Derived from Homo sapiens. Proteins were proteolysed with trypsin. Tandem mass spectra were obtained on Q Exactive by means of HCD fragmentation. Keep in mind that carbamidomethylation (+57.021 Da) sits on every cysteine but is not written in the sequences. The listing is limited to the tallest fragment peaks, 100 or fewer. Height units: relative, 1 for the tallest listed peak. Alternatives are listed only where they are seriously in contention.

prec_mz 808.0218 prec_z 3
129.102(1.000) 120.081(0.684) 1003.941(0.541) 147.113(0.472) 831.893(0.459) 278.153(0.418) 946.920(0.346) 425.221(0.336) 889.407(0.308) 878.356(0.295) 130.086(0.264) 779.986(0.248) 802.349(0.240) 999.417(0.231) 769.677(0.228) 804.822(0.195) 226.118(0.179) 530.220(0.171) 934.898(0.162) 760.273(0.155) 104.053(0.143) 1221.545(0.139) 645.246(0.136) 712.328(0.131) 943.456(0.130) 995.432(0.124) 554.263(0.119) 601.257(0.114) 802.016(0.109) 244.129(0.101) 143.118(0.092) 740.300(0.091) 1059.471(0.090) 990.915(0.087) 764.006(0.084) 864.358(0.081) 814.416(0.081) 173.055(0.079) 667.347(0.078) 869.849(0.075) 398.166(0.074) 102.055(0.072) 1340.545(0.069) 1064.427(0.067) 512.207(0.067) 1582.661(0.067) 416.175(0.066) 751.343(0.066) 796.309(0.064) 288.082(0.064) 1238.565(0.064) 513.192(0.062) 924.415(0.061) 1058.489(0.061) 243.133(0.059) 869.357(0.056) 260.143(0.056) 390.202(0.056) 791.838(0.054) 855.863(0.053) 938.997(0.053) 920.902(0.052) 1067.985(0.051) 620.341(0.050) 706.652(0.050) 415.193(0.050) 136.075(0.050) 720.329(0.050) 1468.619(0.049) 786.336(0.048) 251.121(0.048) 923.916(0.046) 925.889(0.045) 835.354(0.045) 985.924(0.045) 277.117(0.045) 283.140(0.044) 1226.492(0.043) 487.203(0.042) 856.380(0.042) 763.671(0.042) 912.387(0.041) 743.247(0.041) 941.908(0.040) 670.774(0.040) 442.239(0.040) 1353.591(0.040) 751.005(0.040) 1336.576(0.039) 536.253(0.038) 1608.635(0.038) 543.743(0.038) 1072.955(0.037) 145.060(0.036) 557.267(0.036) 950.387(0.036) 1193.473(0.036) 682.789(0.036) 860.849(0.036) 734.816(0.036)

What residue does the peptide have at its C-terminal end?
K = lysine.

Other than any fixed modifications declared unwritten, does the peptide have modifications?
Yes. To be listed: deamidation on N6.

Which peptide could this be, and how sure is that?
DGDKNN[+0.9840]DGRIDYDEFLEFMK
Match probability: 99%

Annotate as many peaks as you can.
| m/z | ion |
|---|---|
| 102.055 | immonium E |
| 104.053 | immonium M |
| 120.081 | immonium F |
| 129.102 | y1-H2O |
| 130.086 | y1-NH3 |
| 136.075 | immonium Y |
| 145.060 | a2 |
| 147.113 | y1 |
| 173.055 | b2 |
| 243.133 | int. LE |
| 244.129 | int. DK |
| 260.143 | y2-H2O |
| 277.117 | int. EF |
| 278.153 | y2 |
| 288.082 | b3 |
| 390.202 | int. EFL |
| 398.166 | b4-H2O |
| 415.193 | int. GDKN |
| 416.175 | b4 |
| 425.221 | y3 |
| 442.239 | int. DGRI |
| 487.203 | b9++ |
| 512.207 | b5-H2O |
| 513.192 | b5-NH3 |
| 530.220 | b5 |
| 536.253 | y4-H2O |
| 543.743 | b10++ |
| 554.263 | y4 |
| 601.257 | b11++ |
| 645.246 | b6 |
| 667.347 | y5 |
| 682.789 | b12++ |
| 712.328 | y17+++ |
| 740.300 | b13++ |
| 743.247 | b7-NH3 |
| 760.273 | b7 |
| 769.677 | y19+++ |
| 796.309 | b14-NH3++ |
| 802.016 | precursor-H2O+++ |
| 802.349 | precursor-NH3+++ |
| 804.822 | b14++ |
| 814.416 | y6 |
| 831.893 | y13++ |
| 869.357 | b15-H2O++ |
| 869.849 | b15-NH3++ |
| 878.356 | b15++ |
| 889.407 | y14++ |
| 925.889 | b16-H2O++ |
| 934.898 | b16++ |
| 943.456 | y7 |
| 946.920 | y15++ |
| 990.915 | b17-NH3++ |
| 995.432 | y16-NH3++ |
| 999.417 | b17++ |
| 1003.941 | y16++ |
| 1058.489 | y8 |
| 1059.471 | y17-NH3++ |
| 1067.985 | y17++ |
| 1072.955 | b18++ |
| 1221.545 | y9 |
| 1336.576 | y10 |
| 1608.635 | b14 |